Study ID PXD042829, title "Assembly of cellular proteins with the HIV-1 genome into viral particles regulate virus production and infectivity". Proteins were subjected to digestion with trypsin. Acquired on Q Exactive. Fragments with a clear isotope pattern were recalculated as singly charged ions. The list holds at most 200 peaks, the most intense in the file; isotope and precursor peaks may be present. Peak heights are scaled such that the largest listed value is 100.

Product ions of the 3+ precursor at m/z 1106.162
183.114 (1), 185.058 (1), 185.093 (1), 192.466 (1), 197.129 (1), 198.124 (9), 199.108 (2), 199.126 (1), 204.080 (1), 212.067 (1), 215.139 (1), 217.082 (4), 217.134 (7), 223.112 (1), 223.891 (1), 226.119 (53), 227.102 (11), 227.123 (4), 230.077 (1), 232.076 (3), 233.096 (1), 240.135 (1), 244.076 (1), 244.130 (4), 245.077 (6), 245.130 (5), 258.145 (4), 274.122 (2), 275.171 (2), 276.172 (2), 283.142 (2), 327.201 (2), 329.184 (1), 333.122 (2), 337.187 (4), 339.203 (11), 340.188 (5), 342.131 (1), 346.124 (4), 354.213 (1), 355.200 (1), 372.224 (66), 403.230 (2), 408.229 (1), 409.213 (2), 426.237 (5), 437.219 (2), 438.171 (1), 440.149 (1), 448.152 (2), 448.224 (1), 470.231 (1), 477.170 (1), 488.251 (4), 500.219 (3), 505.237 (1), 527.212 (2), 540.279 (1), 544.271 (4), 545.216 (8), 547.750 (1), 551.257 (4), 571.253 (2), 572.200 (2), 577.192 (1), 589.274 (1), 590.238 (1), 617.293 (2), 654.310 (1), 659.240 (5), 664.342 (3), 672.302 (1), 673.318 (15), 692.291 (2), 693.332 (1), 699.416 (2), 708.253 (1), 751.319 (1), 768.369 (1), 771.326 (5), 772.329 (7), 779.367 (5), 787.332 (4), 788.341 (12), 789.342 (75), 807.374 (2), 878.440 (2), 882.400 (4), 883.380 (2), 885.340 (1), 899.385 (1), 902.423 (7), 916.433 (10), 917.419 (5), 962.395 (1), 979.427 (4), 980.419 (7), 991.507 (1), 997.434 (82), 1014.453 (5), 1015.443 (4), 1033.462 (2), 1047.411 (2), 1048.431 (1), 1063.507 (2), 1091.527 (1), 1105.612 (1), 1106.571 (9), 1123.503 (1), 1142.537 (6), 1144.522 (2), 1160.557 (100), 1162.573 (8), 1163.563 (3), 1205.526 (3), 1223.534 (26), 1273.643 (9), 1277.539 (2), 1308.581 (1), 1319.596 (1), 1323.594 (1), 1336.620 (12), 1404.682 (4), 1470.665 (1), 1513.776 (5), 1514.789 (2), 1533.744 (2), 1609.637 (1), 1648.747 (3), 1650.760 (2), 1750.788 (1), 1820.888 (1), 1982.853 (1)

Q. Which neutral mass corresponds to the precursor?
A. 3315.464 Da, from (m/z − 1.00728) × 3.

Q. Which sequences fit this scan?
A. PQLSGGGGGGGGDPELC[Carbamidomethyl]ATDEMIPFKDEGDPQK (confidence 99%)

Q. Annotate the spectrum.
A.
198.124  a2
199.108  internal-PE-CO
199.126  a2 isotope
204.080  internal-C[Carbamidomethyl]A-CO
217.082  internal-TD
217.134  internal-PF-CO
226.119  b2
227.102  internal-PE
227.123  b2 isotope
230.077  internal-GGD
232.076  internal-C[Carbamidomethyl]A
244.130  y4++
245.077  internal-DE
245.130  internal-PF
258.145  y2-NH3
274.122  internal-LC[Carbamidomethyl]
275.171  y2
276.172  internal-FK
329.184  internal-QLS
333.122  internal-C[Carbamidomethyl]AT
339.203  b3
340.188  internal-PEL
342.131  internal-DPE
346.124  internal-TDE
354.213  y3-H2O
355.200  y3-NH3
372.224  y3
408.229  b4-H2O
409.213  b4-NH3
426.237  b4
448.152  internal-C[Carbamidomethyl]ATD
470.231  y4-NH3
488.251  internal-PFKD
500.219  internal-PELC[Carbamidomethyl]
540.279  b6
544.271  y5
571.253  internal-PELC[Carbamidomethyl]A
617.293  internal-PFKDE
654.310  b8
672.302  internal-PELC[Carbamidomethyl]AT
673.318  y6
693.332  b9-H2O
768.369  b10
771.326  y7-NH3
788.341  y7
807.374  b11-H2O
882.400  b12
902.423  y16-NH3++
916.433  y8
979.427  b13-H2O
980.419  b13-NH3
997.434  b13
1063.507  y9
1142.537  y10-H2O
1160.557  y10
1205.526  b15-H2O
1223.534  b15
1273.643  y11
1319.596  b16-NH3
1323.594  y25-NH3++
1336.620  b16
1404.682  y12
1533.744  y13
1648.747  y14

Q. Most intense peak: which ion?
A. The ion y10 gives the peak at m/z 1160.557; it corresponds to the last 10 residues (PFKDEGDPQK), charge 1+.

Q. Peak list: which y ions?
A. y2, y3, y4, y5, y6, y7, y8, y9, y10, y11, y12, y13 and y14.

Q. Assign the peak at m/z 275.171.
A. It is y2 at m/z 275.171: the last 2 residues (QK), charge 1+.

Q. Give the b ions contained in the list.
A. b2, b3, b4, b6, b8, b10, b12, b13, b15 and b16.